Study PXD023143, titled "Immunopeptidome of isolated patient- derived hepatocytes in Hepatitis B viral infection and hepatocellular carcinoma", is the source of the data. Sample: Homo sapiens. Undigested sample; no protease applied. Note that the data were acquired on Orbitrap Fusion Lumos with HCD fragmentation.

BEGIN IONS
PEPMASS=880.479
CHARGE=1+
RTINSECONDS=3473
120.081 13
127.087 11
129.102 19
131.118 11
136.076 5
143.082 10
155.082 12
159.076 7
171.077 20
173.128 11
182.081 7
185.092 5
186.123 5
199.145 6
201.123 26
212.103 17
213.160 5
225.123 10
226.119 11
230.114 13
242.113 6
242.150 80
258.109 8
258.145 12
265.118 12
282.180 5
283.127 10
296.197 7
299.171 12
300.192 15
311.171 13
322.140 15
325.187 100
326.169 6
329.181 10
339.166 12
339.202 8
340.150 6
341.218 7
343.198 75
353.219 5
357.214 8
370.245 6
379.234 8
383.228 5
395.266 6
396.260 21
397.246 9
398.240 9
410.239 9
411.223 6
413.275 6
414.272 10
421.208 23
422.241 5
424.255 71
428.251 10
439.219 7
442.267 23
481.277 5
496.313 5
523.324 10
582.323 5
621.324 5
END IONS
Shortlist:
  LQTVVGTY (very strong)
Modified residues: none | Matched intensity: 47% | Organism: Homo sapiens
Marked peaks: 136.076 imm. Y | 182.081 y_1 | 242.150 b_2 | 258.145 internal VGT | 265.118 y_2-H2O | 282.180 internal TVV-H2O | 283.127 y_2 | 300.192 internal TVV | 311.171 internal QTV-H2O | 322.140 y_3-H2O | 329.181 internal QTV | 340.150 y_3 | 343.198 b_3 | 357.214 internal TVVG | 414.272 a_4 | 421.208 y_4-H2O | 424.255 b_4-H2O | 428.251 internal QTVV | 439.219 y_4 | 442.267 b_4 | 523.324 b_5-H2O | 621.324 y_6-H2O